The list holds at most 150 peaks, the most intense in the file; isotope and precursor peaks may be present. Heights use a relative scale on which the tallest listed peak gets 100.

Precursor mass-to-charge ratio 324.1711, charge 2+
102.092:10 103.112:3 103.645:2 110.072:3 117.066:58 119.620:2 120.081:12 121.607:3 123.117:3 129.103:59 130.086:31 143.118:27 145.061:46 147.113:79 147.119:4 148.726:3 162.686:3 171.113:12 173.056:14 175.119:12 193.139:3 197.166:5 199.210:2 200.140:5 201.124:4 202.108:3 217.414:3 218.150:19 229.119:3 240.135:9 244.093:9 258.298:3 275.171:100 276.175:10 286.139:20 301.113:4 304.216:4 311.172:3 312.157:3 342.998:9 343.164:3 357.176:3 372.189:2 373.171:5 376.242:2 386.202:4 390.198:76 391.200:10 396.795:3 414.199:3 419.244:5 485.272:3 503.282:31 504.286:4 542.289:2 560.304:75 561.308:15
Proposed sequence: SGLDGAK (prob. 99%)
Formula: C26H46N8O11
Calculated mass: 646.3286 Da
Precursor error: -1.5 ppm
Bond coverage: 6 of 6
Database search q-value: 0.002
From protein: Collagen alpha-1(I) chain (COL1A1, P02452)
Precursor neutral mass: 646.328 Da
Order not fixed by the main ion series: none
Assigned peaks: a2 (117.066); y1-H2O (129.103); y1-NH3 (130.086); int. GL-CO (143.118); b2 (145.061); y1 (147.113); int. GL (171.113); int. DG (173.056); y2-H2O (200.140); y2-NH3 (201.124); y2 (218.150); int. LD (229.119); b3-H2O (240.135); int. DGA (244.093); y3 (275.171); y3 iso1 (276.175); int. GLD (286.139); int. GLDG (343.164); int. LDGA (357.176); y4-H2O (372.189); b4 (373.171); y4 (390.198); y4 iso1 (391.200); y5-H2O (485.272); y5 (503.282); y5 iso1 (504.286); y6-H2O (542.289); y6 (560.304); y6 iso1 (561.308)

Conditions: The sample is from Homo sapiens. Recorded for this sample: material: brain microvessels; extract: tryptic peptides (FASP). Proteins were cut into peptides with trypsin. Run on Q Exactive HF, fragmented with HCD.